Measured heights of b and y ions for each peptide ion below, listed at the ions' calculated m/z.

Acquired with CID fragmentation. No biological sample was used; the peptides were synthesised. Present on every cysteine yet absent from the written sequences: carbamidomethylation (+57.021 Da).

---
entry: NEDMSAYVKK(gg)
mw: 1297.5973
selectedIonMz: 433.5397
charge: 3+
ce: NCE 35
mz: [244.0928, 244.6632, 326.1949, 359.1198, 361.7134, 389.2507, 405.2294, 470.7497, 488.3191, 490.1602, 519.7317, 528.2631, 577.1923, 592.7844, 648.2294, 651.3824, 722.4196, 809.4516, 811.2927, 910.3611]
relInt: [14, 14, 44, 7, 14, 48, 17, 14, 51, 4, 12, 100, 9, 41, 22, 26, 4, 6, 12, 1]
assignment: ["b(2)", "y(3)^2", "y(4)^2", "b(3)", "y(5)^2", "y(2)", "y(6)^2", "y(7)^2", "y(3)", "b(4)", "b(9)^2", "y(8)^2", "b(5)", "y(9)^2", "b(6)", "y(4)", "y(5)", "y(6)", "b(7)", "b(8)"]

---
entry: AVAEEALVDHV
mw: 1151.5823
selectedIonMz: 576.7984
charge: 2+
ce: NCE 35
mz: [171.1128, 242.1499, 255.1452, 291.6659, 370.1721, 371.1925, 456.2271, 469.2405, 491.7456, 500.2351, 518.2589, 541.2798, 582.3246, 653.3617, 684.3563, 782.4043, 783.4247, 898.4517, 911.4469, 982.4840, 1035.5105]
relInt: [7, 11, 9, 53, 36, 20, 4, 71, 33, 22, 100, 9, 16, 36, 56, 29, 36, 2, 22, 71, 13]
assignment: ["b(2)", "b(3)", "y(2)", "y(5)^2", "y(3)", "b(4)", "y(8)^2", "y(4)", "y(9)^2", "b(5)", "b(10)^2", "y(10)^2", "y(5)", "y(6)", "b(7)", "y(7)", "b(8)", "b(9)", "y(8)", "y(9)", "b(10)"]

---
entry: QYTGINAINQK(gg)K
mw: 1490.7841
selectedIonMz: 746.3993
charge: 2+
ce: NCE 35
mz: [292.1292, 389.2507, 393.1768, 408.2403, 450.1983, 465.2618, 517.3093, 521.8038, 550.3146, 563.2824, 600.8384, 631.3522, 673.3466, 677.3253, 682.3701, 815.4734, 861.4465, 929.5163, 975.4894, 1042.6003, 1099.6218, 1103.5480, 1200.6696, 1345.6859]
relInt: [9, 21, 6, 2, 2, 5, 17, 8, 20, 10, 67, 99, 8, 5, 16, 39, 10, 100, 3, 7, 22, 3, 27, 9]
assignment: ["b(2)", "y(2)", "b(3)", "y(6)^2", "b(4)", "y(7)^2", "y(3)", "y(8)^2", "y(9)^2", "b(5)", "y(10)^2", "y(4)", "b(11)^2", "b(6)", "y(11)^2", "y(6)", "b(8)", "y(7)", "b(9)", "y(8)", "y(9)", "b(10)", "y(10)", "b(11)"]

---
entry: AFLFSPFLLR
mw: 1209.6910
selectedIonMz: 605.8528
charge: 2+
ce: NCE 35
mz: [175.1190, 219.1128, 288.2030, 332.1969, 366.7238, 401.2871, 440.2580, 479.2653, 496.8000, 548.3555, 566.2973, 570.3342, 645.4083, 663.3501, 732.4403, 810.4185, 879.5087, 923.5026, 992.5928, 1036.5867]
relInt: [2, 32, 6, 47, 3, 6, 3, 34, 39, 15, 31, 5, 57, 2, 85, 2, 100, 5, 48, 8]
assignment: ["y(1)", "b(2)", "y(2)", "b(3)", "y(6)^2", "y(3)", "y(7)^2", "b(4)", "y(8)^2", "y(4)", "b(5)", "y(9)^2", "y(5)", "b(6)", "y(6)", "b(7)", "y(7)", "b(8)", "y(8)", "b(9)"]